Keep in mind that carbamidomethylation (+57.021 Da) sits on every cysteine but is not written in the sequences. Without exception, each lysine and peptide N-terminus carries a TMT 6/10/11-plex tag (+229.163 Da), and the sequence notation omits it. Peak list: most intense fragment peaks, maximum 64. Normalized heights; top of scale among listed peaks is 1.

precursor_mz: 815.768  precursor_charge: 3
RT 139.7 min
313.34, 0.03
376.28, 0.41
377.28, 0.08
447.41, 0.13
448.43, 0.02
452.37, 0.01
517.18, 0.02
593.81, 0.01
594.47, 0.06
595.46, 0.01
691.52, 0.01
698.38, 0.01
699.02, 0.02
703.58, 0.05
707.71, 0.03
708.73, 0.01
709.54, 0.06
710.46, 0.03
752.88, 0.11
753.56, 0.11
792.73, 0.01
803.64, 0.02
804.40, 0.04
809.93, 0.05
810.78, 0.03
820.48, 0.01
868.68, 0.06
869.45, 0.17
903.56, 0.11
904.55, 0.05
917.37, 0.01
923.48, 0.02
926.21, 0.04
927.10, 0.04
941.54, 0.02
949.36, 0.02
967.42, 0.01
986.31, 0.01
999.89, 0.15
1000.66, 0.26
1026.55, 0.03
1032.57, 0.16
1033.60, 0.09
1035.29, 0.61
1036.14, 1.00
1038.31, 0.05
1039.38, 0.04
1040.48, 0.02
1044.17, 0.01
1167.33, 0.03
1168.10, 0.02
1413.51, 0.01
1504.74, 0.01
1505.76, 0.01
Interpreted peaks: y_1 = 376.28 | y_2 = 447.41 | y_4 = 709.54 | y_6 = 941.54 | y_10++ = 707.71 | b_6 = 804.40 | b_7 = 903.56 | b_8 = 1032.57 | b_11++ = 703.58 | b_12++ = 752.88 | b_17++ = 1035.29 | b_17-H2O++ = 1026.55 | b_16++ or y_16-H2O++ = 999.89 | y_1 13C = 377.28 | y_2 13C = 448.43 | y_4 13C = 710.46 | b_7 13C = 904.55 | b_8 13C = 1033.60
Top candidate: SISSSLVEPEFVMTDFAK
Posterior probability: 99%
Alternative assignments: nothing close
Calculated mass: 2444.2915 Da
Explained intensity: 49%
Protein: E1 ubiquitin-activating enzyme (uba1, A0A671UQN0)
Taxon: Sparus aurata

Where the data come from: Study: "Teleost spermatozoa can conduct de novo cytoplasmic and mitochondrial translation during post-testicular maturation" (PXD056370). organism=Sparus aurata. Protease used: trypsin. Method used for fragmentation: CID. The fragment scans are low resolution (about ±0.5 m/z).